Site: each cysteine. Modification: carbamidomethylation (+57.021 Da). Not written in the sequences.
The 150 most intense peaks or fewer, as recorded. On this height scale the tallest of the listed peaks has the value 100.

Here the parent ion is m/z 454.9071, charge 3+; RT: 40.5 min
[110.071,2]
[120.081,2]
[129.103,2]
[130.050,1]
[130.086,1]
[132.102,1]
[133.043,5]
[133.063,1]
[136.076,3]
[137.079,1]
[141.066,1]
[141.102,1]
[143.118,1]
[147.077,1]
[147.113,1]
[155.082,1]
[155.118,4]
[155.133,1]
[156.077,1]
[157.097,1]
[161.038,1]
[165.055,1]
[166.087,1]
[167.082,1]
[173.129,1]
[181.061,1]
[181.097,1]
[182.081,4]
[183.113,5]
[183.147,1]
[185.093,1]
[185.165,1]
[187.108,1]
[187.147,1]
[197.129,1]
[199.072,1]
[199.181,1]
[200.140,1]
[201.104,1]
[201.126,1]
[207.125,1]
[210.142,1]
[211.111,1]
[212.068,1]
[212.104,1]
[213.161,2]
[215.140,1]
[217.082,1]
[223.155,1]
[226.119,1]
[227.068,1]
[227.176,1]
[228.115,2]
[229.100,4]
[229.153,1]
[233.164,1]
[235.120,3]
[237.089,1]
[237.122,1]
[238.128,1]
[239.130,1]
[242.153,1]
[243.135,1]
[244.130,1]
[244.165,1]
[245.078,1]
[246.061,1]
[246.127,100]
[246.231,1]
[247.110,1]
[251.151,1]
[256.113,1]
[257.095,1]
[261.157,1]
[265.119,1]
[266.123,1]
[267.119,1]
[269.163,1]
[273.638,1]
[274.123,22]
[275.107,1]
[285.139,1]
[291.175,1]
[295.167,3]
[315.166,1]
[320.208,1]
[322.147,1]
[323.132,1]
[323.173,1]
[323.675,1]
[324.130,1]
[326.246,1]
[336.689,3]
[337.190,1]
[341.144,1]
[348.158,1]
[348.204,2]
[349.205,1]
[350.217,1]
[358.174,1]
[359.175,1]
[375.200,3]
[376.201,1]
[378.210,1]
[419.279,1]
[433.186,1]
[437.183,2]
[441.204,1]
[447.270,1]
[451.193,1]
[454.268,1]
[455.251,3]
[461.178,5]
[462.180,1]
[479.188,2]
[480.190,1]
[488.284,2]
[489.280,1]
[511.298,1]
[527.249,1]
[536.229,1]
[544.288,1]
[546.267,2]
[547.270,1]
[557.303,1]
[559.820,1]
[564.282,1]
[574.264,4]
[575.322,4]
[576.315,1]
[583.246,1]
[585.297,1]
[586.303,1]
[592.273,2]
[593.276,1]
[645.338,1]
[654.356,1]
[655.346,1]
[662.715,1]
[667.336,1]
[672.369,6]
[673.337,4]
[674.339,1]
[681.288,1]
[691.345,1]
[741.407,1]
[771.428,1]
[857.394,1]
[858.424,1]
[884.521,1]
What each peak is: immonium H 110.071; y1-H2O 129.103; y1-NH3 130.086; y1 147.113; a2 217.082; b2-H2O 227.068; y2-NH3 244.130; b2 245.078; y2 261.157; y6++ 336.689; y6++ isotope 337.190; y3-NH3 358.174; y3-NH3 isotope 359.175; y3 375.200; y3 isotope 376.201; a4 451.193; b4-H2O 461.178; b4-H2O isotope 462.180; b4 479.188; b4 isotope 480.190; y4 488.284; y9++ 511.298; y5-H2O 557.303; y10++ 559.820; a5 564.282; b5-H2O 574.264; y5 575.322; b5 592.273; b5 isotope 593.276; y6-H2O 654.356; y6-NH3 655.346; y6 672.369; b6-H2O 673.337; b6-H2O isotope 674.339; b6 691.345; y8 884.521
Best candidate: EDPHIVPSINNK (confidence 99%)
Mods: none | Elemental formula: C59H95N17O20 | Bond coverage: 10 of 11 | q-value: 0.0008 | From protein: Cytochrome c oxidase subunit 5B, mitochondrial (cox5b2, Q0P3U4) | Organism: Danio rerio | Order not shown by the fragments: E1-D2

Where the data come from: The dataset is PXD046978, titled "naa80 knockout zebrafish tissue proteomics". Origin (species): Danio rerio. Tissue lysis in NP-40 buffer, reduction/alkylation, protein aggregation capture on magnetic beads, trypsin/LysC digestion, C18 desalting; nanoLC 50 cm C18, 195 min gradient, Orbitrap Exploris 480 DDA Top15 HCD. Sample details: material: gut; genotype: wild type. Protein cleavage by trypsin. Fragment spectra were generated by HCD and measured on Orbitrap Exploris 480.